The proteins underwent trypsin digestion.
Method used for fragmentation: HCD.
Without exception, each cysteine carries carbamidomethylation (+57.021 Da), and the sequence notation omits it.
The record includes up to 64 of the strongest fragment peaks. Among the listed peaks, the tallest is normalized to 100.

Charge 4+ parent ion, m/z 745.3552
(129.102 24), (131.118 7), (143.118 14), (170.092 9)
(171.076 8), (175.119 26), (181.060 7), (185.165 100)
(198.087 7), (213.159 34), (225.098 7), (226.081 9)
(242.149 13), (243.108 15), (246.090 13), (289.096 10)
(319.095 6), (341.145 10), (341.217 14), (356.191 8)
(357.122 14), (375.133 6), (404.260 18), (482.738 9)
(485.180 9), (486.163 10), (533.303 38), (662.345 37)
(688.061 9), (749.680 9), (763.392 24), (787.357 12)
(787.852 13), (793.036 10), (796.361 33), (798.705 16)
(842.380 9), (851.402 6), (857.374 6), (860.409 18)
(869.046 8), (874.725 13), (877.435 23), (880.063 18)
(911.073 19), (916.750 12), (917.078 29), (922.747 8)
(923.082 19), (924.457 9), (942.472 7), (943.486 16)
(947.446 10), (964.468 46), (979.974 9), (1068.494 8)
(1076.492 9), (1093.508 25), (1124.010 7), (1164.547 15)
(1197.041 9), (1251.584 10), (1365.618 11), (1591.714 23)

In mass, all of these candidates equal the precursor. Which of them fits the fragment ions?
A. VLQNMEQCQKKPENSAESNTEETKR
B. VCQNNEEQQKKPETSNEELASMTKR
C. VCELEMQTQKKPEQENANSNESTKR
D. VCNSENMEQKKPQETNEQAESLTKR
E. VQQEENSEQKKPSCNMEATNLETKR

Candidate A: VLQNMEQCQKKPENSAESNTEETKR.

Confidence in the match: very high, 99%
Peak labels:
175.119: y1+
404.260: y3+
533.303: y4+
662.345: y5+
763.392: y6+
877.435: y7+
964.468: y8+
482.738: y8++
1093.508: y9+
1164.547: y10+
1251.584: y11+
1365.618: y12+
1591.714: y14+
796.361: y14++
860.409: y15++
924.457: y16++
1068.494: y18++
1197.041: y20++
880.063: y22+++
922.747: y23+++
213.159: b2+
341.217: b3+
947.446: y8-NH3+
1076.492: y9-NH3+
787.357: y14-H2O++
787.852: y14-NH3++
851.402: y15-H2O++
979.974: y17-NH3++
1124.010: y19-NH3++
185.165: a2+
242.149: internal LQ
243.108: internal QN
246.090: internal NM
289.096: internal QC
341.145: internal PEN
356.191: internal LQN
357.122: internal NME-H2O
375.133: internal NME
923.082: y23+++ iso1